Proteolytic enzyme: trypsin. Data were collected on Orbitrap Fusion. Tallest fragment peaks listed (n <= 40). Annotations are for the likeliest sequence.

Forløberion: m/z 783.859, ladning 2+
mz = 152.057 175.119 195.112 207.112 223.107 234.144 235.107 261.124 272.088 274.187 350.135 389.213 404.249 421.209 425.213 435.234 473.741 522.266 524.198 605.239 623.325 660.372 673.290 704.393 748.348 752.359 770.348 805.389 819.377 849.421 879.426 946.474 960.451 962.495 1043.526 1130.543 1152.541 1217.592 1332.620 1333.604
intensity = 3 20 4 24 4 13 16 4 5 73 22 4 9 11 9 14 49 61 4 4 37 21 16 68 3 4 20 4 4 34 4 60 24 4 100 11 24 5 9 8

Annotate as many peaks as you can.
y9	1043.53
y2	274.19
y9 2+	522.27
y8	946.47
y8 2+	473.74
y5	623.33
y7	849.42
a2	207.11
b3	350.14
y1	175.12
b2	235.11
PPEPHD internal	673.29
PPPE internal	421.21
y12	1332.62
y7 2+	425.21
y11	1217.59
b5	524.20
PP internal	195.11
y3	389.21

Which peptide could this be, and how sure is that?
- YADSSPPPEPHDVR (0.99)

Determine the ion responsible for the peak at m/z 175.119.
Identity of m/z 175.119: y1 - the last residue (R), charge 1+.

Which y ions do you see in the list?
y1, y2, y3, y5, y7, y8, y9, y11 and y12.

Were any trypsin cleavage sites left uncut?
Missed cleavages: none.

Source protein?
site-specific DNA-methyltransferase (adenine-specific) (hsdM, Q5LPW6, Ruegeria pomeroyi), residues 469 to 482.